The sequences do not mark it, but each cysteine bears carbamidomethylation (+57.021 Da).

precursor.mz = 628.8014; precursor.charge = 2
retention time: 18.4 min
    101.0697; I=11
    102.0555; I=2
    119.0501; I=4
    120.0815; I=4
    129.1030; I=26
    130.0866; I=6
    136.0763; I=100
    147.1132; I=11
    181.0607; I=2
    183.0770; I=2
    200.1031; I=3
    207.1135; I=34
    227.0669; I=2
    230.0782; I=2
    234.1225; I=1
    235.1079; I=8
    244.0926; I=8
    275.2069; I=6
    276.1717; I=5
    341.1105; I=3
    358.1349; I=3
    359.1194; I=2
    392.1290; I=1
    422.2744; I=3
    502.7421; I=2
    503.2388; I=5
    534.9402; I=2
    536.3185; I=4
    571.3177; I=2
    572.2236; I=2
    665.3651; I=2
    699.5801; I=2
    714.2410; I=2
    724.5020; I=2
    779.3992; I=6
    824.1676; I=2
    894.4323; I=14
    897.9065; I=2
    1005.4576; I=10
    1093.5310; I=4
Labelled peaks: 147.1132 -> y1; 275.2069 -> y2; 422.2744 -> y3; 536.3185 -> y4; 665.3651 -> y5; 779.3992 -> y6; 894.4323 -> y7; 1093.5310 -> y9; 235.1079 -> b2; 129.1030 -> y1-H2O; 130.0866 -> y1-NH3; 1005.4576 -> y8-NH3; 502.7421 -> y8-H2O++; 503.2388 -> y8-NH3++; 207.1135 -> a2; 200.1031 -> internal AQ; 230.0782 -> internal DN; 244.0926 -> internal QD; 276.1717 -> internal FK; 341.1105 -> internal DNE-H2O; 358.1349 -> internal QDN; 359.1194 -> internal DNE; 101.0697 -> immonium Q; 102.0555 -> immonium E; 120.0815 -> immonium F; 136.0763 -> immonium Y
Top hit: YAQDNENFKK - very high, 99%
Precursor error: +3.9 ppm
Matched intensity: 91%
Cleavages seen: 9 of 9
Protein match: Inner membrane protein YbhL (HMPREF9195_00307, A0AA87TH44)
Measured neutral mass: 1255.588 Da
Order not shown by the fragments: none

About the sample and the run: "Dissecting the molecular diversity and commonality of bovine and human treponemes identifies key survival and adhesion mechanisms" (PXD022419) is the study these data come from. The sample: organism: Treponema sp. T19; material: cell pellet. Protein cleavage by trypsin. The spectra were recorded on Q Exactive.